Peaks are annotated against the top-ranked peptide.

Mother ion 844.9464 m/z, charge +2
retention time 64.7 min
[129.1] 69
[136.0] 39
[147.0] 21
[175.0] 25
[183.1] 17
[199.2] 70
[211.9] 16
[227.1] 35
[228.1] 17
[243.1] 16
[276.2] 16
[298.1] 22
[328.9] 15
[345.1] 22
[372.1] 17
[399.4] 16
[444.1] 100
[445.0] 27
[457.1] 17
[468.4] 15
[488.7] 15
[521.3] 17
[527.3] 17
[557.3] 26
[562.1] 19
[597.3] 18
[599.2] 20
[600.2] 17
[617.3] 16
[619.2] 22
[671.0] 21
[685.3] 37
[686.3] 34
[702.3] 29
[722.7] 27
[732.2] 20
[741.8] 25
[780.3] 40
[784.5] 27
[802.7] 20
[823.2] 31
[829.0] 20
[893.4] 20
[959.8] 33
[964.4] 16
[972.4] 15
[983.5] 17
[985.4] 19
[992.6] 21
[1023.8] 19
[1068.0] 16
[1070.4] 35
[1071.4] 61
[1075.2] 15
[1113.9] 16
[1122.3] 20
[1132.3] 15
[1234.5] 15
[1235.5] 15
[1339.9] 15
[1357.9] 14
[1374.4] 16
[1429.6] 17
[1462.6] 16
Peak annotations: 147.0 y1+, 444.1 y4+, 557.3 y5+, 685.3 y7+, 784.5 y8+, 983.5 y10+, 1070.4 y11+, 617.3 y12++, 1462.6 y14+, 227.1 b2+, 619.2 b5+, 129.1 y1-H2O+, 199.2 a2+, 136.0 Imm-Y, 445.0 y4+ isotope
Best candidate: LIDNYSQAVGALPAEK
Match probability: 0.99
Mods: none | Molecular formula: C75H121N19O25 | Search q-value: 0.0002

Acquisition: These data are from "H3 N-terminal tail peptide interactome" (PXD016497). Sample organism: Xenopus laevis. Sample conditions: material: egg extract; extract: biotinylated H3.3 N-terminal tail peptide pull-down, streptavidin beads. The peptides result from digestion with trypsin. The peptide ions were fragmented by HCD; the mass spectrometer was Orbitrap Fusion. Fragment m/z values are accurate only to about 0.5.